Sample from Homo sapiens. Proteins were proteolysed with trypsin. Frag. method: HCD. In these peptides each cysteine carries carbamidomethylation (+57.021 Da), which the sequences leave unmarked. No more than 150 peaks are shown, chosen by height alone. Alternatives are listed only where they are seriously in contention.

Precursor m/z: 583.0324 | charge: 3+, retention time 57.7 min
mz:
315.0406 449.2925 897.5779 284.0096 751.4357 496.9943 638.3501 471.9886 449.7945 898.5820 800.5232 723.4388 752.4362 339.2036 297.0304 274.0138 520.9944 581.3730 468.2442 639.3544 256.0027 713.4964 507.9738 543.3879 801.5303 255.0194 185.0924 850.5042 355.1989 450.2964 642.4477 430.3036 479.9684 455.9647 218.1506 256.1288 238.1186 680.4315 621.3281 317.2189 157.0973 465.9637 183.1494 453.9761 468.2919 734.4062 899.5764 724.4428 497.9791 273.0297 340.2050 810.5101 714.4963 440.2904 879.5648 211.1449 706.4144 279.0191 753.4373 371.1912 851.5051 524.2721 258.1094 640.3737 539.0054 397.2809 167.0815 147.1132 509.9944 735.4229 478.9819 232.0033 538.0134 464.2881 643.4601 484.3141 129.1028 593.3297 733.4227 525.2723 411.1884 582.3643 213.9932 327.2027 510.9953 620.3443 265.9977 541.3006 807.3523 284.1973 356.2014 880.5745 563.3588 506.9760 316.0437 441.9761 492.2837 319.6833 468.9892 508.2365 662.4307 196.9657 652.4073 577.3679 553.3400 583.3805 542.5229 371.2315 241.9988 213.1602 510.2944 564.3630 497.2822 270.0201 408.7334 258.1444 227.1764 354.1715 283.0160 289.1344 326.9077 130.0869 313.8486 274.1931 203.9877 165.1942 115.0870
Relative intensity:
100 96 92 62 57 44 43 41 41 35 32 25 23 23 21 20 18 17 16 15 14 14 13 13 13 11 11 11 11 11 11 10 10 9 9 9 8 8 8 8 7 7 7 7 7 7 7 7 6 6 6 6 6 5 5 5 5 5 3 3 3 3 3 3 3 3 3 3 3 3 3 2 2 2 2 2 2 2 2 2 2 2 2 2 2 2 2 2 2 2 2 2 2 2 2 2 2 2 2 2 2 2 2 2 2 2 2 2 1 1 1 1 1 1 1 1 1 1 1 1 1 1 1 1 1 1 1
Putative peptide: PLQELGLVPSAVLIVAK (confident)
Modified residues: none | Calculated monoisotopic mass: 1746.0655 Da | Error: +5.6 ppm | Cleavages seen: 13 of 16 | Protein: UBX domain-containing protein 1 (UBXN1, Q04323) | Protein positions: 277-293 | Measured neutral mass: 1746.075 Da
Annotated peaks: y1-H2O at 129.1028, y1-NH3 at 130.0869, y1 at 147.1132, int. PS-CO at 157.0973, int. PS-H2O at 167.0815, a2 at 183.1494, int. PS at 185.0924, b2 at 211.1449, int. LV at 213.1602, y2 at 218.1506, int. LI at 227.1764, int. PSA-H2O at 238.1186, int. PSA at 256.1288, int. QE at 258.1094, int. SAV at 258.1444, int. LGL at 284.1973, y3 at 317.2189, b3 at 339.2036, b3 M+1 at 340.2050, int. VPSA at 355.1989, int. VPSA M+1 at 356.2014, int. LQE at 371.1912, int. SAVL at 371.2315, int. AVLI at 397.2809, y4 at 430.3036, y9-H2O^2+ at 440.2904, y9^2+ at 449.2925, y9^2+ M+1 at 449.7945, y9^2+ M+2 at 450.2964, b4 at 468.2442, y5 at 543.3879, b6-H2O at 620.3443, b6-NH3 at 621.3281, b6 at 638.3501, b6 M+1 at 639.3544, y7 at 713.4964, y7 M+1 at 714.4963, a7 at 723.4388, a7 M+1 at 724.4428, b7-H2O at 733.4227, b7-NH3 at 734.4062, b7 at 751.4357, b7 M+1 at 752.4362, b7 M+2 at 753.4373, y8 at 800.5232, y8 M+1 at 801.5303, b8 at 850.5042, b8 M+1 at 851.5051, y9-H2O at 879.5648, y9-H2O M+1 at 880.5745, y9 at 897.5779, y9 M+1 at 898.5820